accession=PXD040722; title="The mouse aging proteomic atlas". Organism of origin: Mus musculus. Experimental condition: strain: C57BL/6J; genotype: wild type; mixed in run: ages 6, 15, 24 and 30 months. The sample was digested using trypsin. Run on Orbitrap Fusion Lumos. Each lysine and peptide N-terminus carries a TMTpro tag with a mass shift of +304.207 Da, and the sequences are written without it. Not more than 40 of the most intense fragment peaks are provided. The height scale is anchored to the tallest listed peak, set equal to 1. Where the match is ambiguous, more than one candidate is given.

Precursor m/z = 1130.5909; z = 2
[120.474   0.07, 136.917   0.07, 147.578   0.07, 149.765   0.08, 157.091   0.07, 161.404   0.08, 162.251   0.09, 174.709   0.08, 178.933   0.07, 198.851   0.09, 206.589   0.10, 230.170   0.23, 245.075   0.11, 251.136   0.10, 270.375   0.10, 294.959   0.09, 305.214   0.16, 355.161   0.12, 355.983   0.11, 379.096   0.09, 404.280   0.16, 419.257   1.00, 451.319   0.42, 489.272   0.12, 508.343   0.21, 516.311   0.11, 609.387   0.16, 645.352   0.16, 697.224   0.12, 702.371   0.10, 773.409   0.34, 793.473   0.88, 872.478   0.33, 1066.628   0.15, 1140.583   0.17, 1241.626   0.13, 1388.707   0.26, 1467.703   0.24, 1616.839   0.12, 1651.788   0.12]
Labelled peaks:
305.214: intact tag
355.161: int PEGA
419.257: b1
451.319: y1
508.343: y2
516.311: b2
609.387: y3
645.352: b3
702.371: b4
773.409: b5
793.473: y5
872.478: b6
1140.583: y7
1241.626: y8
1388.707: y9
1467.703: b10
1651.788: b12
Suggested sequence: NPEGAVFTW[Dioxidation]EPSTGK
Conf.: very likely
Modifications: dioxidation on W9
Monoisotopic mass: 2259.1669 Da
Cleavages seen: 12 of 14
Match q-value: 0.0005